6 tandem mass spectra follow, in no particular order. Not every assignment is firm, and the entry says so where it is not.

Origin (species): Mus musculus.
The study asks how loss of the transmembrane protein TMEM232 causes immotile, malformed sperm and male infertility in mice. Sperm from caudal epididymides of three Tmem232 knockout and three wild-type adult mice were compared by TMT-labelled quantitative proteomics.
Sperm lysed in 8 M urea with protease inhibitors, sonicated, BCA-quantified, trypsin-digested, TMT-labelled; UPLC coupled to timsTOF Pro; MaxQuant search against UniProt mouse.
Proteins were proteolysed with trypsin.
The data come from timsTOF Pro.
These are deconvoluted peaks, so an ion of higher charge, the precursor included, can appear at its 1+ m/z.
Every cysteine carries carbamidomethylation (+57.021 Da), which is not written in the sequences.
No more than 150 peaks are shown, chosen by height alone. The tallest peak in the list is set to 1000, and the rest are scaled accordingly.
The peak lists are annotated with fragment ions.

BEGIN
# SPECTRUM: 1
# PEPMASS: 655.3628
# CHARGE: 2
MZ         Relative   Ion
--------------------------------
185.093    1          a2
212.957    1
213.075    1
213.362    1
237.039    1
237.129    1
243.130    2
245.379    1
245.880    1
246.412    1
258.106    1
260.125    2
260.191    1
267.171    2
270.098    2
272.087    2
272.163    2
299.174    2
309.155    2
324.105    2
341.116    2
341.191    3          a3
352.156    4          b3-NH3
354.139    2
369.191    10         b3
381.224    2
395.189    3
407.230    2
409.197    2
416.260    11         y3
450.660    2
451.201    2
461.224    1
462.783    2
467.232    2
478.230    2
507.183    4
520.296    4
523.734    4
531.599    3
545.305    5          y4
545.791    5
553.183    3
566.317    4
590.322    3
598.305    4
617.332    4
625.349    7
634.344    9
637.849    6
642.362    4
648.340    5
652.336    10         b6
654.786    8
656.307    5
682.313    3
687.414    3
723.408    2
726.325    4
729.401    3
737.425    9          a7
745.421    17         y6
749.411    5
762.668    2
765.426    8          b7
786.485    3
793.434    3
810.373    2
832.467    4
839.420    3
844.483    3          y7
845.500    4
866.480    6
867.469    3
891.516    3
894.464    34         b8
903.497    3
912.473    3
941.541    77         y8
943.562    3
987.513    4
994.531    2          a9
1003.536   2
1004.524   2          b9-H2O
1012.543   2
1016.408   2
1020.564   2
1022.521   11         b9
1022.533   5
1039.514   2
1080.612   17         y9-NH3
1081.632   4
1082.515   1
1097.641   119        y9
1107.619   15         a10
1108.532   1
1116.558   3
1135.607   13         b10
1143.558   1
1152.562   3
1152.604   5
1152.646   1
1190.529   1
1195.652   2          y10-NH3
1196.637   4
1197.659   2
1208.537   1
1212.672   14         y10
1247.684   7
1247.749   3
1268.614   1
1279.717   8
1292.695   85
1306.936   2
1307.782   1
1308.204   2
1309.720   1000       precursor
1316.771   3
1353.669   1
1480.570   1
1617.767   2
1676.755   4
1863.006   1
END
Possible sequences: {"PDRPVSLEQLR": 0.99}
Theoretical neutral mass: 1308.7150 Da
Observed mass: 1308.711 Da

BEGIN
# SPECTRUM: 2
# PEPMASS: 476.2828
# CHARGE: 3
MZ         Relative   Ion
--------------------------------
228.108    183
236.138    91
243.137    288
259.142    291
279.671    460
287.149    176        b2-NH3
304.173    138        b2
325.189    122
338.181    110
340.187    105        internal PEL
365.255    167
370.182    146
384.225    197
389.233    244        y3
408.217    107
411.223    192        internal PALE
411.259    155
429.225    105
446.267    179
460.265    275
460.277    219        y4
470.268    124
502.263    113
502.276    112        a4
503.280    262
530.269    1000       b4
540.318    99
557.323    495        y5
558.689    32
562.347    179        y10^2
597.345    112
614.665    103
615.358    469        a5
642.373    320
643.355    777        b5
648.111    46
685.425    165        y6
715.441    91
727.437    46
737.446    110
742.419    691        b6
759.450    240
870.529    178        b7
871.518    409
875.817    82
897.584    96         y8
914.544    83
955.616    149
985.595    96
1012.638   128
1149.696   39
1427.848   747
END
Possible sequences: {"FRPELVKPALEK": 0.99}
Theoretical neutral mass: 1425.8344 Da
Observed mass: 1425.827 Da

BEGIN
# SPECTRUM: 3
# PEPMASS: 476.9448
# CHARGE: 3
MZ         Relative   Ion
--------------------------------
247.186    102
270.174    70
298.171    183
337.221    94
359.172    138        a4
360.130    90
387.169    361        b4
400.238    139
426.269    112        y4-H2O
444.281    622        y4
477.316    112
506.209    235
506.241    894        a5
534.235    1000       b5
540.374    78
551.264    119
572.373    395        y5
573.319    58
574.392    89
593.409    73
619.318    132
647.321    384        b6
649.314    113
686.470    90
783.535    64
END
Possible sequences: {"M[+15.9949]LS[-18.0106]GFIPLKPTVK": 0.35, "anything else": 0.65}
Observed mass: 1427.813 Da

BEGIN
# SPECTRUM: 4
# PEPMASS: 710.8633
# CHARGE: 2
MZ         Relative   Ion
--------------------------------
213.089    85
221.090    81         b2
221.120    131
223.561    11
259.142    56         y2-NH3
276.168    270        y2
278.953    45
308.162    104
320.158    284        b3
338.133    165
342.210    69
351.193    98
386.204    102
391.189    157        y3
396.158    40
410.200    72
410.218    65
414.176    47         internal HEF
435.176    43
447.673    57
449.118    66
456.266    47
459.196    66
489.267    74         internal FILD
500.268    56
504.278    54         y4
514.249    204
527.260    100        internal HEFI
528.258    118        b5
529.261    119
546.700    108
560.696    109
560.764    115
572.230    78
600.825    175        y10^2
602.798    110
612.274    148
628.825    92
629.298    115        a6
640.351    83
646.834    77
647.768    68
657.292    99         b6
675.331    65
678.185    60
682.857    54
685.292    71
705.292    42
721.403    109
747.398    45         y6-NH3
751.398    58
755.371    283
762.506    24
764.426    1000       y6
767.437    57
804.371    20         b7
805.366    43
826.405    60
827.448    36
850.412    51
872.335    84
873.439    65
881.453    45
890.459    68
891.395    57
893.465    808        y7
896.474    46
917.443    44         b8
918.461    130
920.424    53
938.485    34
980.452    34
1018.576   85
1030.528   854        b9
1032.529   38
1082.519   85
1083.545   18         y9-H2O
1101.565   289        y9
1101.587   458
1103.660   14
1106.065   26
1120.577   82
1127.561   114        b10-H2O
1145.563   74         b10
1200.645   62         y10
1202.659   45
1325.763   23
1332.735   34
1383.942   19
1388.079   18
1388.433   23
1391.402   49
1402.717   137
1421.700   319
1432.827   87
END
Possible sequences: {"GYVAHEFILDTR": 0.99}
Theoretical neutral mass: 1419.7147 Da
Observed mass: 1419.712 Da

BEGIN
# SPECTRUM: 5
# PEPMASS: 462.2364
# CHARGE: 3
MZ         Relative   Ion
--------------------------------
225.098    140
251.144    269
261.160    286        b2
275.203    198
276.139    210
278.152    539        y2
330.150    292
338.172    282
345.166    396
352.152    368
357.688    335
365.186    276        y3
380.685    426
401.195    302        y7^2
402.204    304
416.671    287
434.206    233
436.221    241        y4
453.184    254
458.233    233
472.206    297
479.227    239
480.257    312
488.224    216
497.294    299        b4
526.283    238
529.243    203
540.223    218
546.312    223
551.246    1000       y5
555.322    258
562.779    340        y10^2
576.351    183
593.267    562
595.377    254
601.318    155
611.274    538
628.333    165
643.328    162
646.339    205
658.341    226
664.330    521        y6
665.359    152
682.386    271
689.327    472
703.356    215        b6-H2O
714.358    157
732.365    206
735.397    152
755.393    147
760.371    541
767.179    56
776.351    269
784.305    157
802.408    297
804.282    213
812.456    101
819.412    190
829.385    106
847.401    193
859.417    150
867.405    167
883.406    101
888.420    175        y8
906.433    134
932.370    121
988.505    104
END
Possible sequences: {"FIHVSHLN[+0.9840]ASMK": 0.99}
Theoretical neutral mass: 1383.6969 Da
Observed mass: 1383.687 Da

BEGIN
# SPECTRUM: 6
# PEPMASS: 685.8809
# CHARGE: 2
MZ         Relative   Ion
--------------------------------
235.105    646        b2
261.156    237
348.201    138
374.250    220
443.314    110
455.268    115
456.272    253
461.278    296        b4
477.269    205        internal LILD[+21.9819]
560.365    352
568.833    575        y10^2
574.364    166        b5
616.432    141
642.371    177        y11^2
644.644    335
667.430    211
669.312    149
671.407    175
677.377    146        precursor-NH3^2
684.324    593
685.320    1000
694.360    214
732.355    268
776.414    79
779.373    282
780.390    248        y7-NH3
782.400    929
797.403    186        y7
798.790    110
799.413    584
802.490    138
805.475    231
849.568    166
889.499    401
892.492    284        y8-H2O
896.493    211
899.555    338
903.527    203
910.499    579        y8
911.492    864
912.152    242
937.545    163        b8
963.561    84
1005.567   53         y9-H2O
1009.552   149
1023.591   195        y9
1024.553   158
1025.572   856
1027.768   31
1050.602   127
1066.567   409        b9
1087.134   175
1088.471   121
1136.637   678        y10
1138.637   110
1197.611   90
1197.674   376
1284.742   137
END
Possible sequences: {"SFLLLILDEASK plus a sodium ion in place of a proton (+21.982 Da), site not determined": 0.90}
Observed mass: 1369.747 Da